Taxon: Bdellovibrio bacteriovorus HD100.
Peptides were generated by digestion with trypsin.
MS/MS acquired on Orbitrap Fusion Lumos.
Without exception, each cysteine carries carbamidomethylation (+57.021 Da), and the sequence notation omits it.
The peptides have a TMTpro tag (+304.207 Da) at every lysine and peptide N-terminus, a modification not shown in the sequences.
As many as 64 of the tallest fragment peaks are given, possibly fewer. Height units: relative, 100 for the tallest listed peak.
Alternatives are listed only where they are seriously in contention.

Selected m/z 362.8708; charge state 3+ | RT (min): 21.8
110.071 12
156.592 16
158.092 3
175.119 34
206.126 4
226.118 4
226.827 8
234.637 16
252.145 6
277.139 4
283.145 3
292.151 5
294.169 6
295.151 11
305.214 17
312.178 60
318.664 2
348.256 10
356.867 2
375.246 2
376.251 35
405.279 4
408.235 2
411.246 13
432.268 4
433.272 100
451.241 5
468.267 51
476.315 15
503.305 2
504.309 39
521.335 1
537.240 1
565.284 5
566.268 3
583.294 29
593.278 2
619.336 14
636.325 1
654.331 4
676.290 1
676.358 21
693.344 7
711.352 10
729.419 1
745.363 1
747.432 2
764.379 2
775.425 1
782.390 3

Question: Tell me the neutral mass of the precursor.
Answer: Take the m/z, subtract 1.00728, multiply what remains by 3, and you get 1085.591 Da.

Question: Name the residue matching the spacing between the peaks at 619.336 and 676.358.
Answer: The spacing comes out at 57.022. That corresponds to glycine (G), residue mass 57.021.

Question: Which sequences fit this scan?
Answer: {"AGADGVHR": 0.99}

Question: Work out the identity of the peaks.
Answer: 175.119 (y(1) +R); 312.178 (y(2) +H); 156.592 (y(2)^2); 411.246 (y(3) +V); 206.126 (y(3)^2); 468.267 (y(4) +G); 234.637 (y(4)^2); 583.294 (y(5) +D); 292.151 (y(5)^2); 654.331 (y(6) +A); 711.352 (y(7) +G); 376.251 (b(1) +A); 433.272 (b(2) +G); 504.309 (b(3) +A); 619.336 (b(4) +D); 676.358 (b(5) +G); 775.425 (b(6) +V); 158.092 (y(1)-NH3); 294.169 (y(2)-H2O); 295.151 (y(2)-NH3); 451.241 (y(4)-NH3); 565.284 (y(5)-H2O); 566.268 (y(5)-NH3); 283.145 (y(5)-H2O^2); 636.325 (y(6)-H2O); 318.664 (y(6)-H2O^2); 693.344 (y(7)-H2O); 348.256 (a(1)); 405.279 (a(2)); 476.315 (a(3)); 747.432 (a(6)); 356.867 (parent-H2O^3); 110.071 (immonium H); 305.214 (cleaved tag)

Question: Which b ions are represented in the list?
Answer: b1, b2, b3, b4, b5 and b6.

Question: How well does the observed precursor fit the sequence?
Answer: The theoretical m/z is 362.8707, which gives an error of +0.3 ppm.

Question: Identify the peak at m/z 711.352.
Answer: The peak at m/z 711.352 belongs to y(7), i.e. the last 7 residues (GADGVHR), charge 1+.

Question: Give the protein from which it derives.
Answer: Lipoprotein (Bd2239, Q6MKY7), residues 29 to 36.